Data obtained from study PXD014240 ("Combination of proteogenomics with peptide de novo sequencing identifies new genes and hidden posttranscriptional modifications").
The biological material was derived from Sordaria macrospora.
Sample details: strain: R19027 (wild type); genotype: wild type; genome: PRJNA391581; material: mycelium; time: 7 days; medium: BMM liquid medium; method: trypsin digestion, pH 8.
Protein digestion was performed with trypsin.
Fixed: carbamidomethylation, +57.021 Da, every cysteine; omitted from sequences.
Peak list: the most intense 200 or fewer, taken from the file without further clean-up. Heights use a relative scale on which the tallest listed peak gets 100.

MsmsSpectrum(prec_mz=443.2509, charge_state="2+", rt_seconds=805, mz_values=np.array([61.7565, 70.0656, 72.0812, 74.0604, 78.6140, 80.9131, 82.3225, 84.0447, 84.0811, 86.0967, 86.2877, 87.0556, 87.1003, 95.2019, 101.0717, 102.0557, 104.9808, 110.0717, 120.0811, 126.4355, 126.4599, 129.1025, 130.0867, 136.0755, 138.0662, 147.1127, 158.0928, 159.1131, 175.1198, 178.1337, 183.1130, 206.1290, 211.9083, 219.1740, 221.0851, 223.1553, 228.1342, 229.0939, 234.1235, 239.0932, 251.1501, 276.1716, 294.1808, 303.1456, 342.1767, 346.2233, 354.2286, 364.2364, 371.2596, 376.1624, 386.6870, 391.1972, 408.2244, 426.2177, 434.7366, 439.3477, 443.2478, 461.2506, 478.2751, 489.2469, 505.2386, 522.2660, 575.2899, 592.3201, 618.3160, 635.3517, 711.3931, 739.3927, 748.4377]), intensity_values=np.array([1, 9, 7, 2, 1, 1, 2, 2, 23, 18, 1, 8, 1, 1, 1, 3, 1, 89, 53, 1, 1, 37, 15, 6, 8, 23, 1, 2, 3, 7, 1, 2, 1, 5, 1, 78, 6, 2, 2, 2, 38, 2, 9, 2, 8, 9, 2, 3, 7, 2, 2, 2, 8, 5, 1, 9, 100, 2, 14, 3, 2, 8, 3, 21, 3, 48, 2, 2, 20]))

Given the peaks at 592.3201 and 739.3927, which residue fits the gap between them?
Subtraction gives 147.0726, which matches the residue mass of phenylalanine (F) (147.0684).

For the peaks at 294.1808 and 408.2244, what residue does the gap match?
The distance between the peaks is 114.0436, which fits the residue mass of asparagine (N), 114.0429.

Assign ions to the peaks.
84.08: imm K-NH3, 86.10: imm L/I, 87.06: imm N, 87.10: imm L/I M+1, 110.07: imm H, 120.08: imm F, 129.10: y1-H2O, 130.09: y1-NH3, 147.11: y1, 223.16: a2, 228.13: LN internal, 229.09: NN internal, 251.15: b2, 276.17: y2-H2O, 294.18: y2, 342.18: LNN internal, 346.22: b3-H2O, 364.24: b3, 376.16: NNF internal, 391.20: y3-NH3, 408.22: y3, 434.74: p-NH3 2+, 443.25: p 2+, 461.25: b4-NH3, 478.28: b4, 489.25: LNNF internal, 505.24: y4-NH3, 522.27: y4, 575.29: b5-NH3, 592.32: b5, 635.35: y5, 711.39: a6, 739.39: b6, 748.44: y6

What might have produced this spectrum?
HILNNFK [secure]

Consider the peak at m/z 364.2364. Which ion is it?
The ion b3 gives the peak at m/z 364.2364; it corresponds to the first 3 residues (HIL), charge 1+.

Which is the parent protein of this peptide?
Rhodanese domain-containing protein (SMACR_07393, A0A8S8ZGU9), residues 154 to 160.

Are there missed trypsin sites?
None.

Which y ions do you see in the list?
y1, y2, y3, y4, y5 and y6.